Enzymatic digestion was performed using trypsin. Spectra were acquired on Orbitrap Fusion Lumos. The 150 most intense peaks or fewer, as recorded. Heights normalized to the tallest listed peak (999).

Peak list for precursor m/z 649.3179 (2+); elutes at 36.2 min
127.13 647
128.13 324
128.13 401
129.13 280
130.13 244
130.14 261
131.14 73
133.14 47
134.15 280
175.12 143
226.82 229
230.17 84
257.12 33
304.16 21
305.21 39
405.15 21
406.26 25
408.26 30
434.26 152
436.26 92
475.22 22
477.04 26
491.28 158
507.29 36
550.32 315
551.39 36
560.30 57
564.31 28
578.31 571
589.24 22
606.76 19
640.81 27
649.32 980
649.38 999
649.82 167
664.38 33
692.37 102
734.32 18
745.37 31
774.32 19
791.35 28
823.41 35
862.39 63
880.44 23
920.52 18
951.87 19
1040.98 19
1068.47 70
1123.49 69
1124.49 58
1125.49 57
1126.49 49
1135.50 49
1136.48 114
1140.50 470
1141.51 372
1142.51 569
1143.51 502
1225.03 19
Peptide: (tmtpro)-MAGQMGNER
How sure: firm, 99%
Modified residues: a TMTpro tag on the N-terminus
Error: -2.1 ppm
Intensity explained: 46%
Cleavages seen: 8 of 8
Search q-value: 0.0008
Order taken from the database: none
Peak identities: 127.13 (reporter ion) | 128.13 (reporter ion) | 128.13 (reporter ion) | 129.13 (reporter ion) | 130.13 (reporter ion) | 130.14 (reporter ion) | 131.14 (reporter ion) | 133.14 (reporter ion) | 134.15 (reporter ion) | 175.12 (y1) | 304.16 (y2) | 305.21 (tag ion) | 408.26 (a1) | 436.26 (b1) | 475.22 (y4) | 507.29 (b2) | 564.31 (b3) | 589.24 (y5-17) | 640.81 (precursor-17^2) | 649.32 (precursor^2) | 649.82 (precursor^2+i) | 664.38 (a4) | 692.37 (b4) | 734.32 (y6) | 774.32 (y7-17) | 791.35 (y7) | 823.41 (b5) | 862.39 (y8) | 880.44 (b6)